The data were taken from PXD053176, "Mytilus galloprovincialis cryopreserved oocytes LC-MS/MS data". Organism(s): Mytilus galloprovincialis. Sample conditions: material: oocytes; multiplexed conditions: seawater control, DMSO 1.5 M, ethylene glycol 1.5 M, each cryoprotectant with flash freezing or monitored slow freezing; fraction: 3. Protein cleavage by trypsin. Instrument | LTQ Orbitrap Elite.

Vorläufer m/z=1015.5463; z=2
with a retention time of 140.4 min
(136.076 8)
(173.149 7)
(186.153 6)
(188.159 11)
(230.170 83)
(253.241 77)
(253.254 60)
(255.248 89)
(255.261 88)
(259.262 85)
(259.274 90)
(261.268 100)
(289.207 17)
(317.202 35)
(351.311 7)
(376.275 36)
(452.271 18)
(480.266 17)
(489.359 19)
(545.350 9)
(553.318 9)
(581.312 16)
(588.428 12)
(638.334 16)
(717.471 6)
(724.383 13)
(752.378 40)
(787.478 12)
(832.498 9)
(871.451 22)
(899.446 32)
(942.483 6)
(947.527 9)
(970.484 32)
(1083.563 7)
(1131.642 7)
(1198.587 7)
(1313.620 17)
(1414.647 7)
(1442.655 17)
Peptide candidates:
1. [+229.1629]-SYTGNFAIDDEVLK[+229.1629]	very high, 99%
Modifications: a TMT 6/10/11-plex tag on the N-terminus and a TMT 6/10/11-plex tag on K14 | Formula: C86[13C]8H146N18[15N]2O29 | Calculated mass: 2029.0774 Da | Precursor mass error: +0.3 ppm | Intensity explained: 44% | Bond coverage: 13 of 13 | Organism: Mytilus galloprovincialis | Observed mass: 2029.078 Da
Peaks accounted for:
- imm. Y, 136.076
- whole tag, 230.170
- a1+, 289.207
- b1+, 317.202
- y1+, 376.275
- a2+, 452.271
- b2+, 480.266
- y2+, 489.359
- a3+, 553.318
- b3+, 581.312
- y3+, 588.428
- b4+, 638.334
- y4+, 717.471
- a5+, 724.383
- b5+, 752.378
- y5+, 832.498
- a6+, 871.451
- b6+, 899.446
- a7+, 942.483
- y6+, 947.527
- b7+, 970.484
- b8+, 1083.563
- y8+, 1131.642
- b9+, 1198.587
- b10+, 1313.620
- b11+, 1442.655